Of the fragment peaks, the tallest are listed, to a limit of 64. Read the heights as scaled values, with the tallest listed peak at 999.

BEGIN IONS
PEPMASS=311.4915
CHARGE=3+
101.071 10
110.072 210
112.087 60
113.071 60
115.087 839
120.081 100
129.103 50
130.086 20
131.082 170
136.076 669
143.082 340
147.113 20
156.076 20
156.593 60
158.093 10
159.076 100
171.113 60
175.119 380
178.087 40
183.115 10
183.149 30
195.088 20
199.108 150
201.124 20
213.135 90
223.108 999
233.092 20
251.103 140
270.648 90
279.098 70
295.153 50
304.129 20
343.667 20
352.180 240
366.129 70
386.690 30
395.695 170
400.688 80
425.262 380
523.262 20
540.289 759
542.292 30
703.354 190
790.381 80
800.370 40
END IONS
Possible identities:
#1 AASYDLHR (prob. 0.99)
Modifications: none; Monoisotopic mass: 931.4512 Da; Mass error: +1.6 ppm; Intensity explained: 89%; Bonds covered: 6 of 7; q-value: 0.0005; Taxon: Mus musculus; Observed mass: 931.453 Da; Cleavage: one end was not made by the enzyme; Stretches of unproven order: none
Identified fragments: 110.072 [imm. H]; 112.087 [imm. R-17]; 115.087 [a2]; 131.082 [AS-28 internal]; 136.076 [imm. Y]; 143.082 [b2]; 156.593 [y2^2]; 158.093 [y1-17]; 159.076 [AS internal]; 175.119 [y1]; 213.135 [y3^2]; 223.108 [SY-28 internal]; 233.092 [SY-18 internal]; 251.103 [SY internal]; 270.648 [y4^2]; 279.098 [YD internal]; 295.153 [y2-17]; 343.667 [y5-17^2]; 352.180 [y5^2]; 366.129 [SYD internal]; 386.690 [y6-18^2]; 395.695 [y6^2]; 425.262 [y3]; 523.262 [y4-17]; 540.289 [y4]; 703.354 [y5]; 790.381 [y6]

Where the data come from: This one is from Mus musculus. Conditions of this sample: material: brain. Enzymatic digestion was performed using trypsin. Note that the instrument was Q Exactive.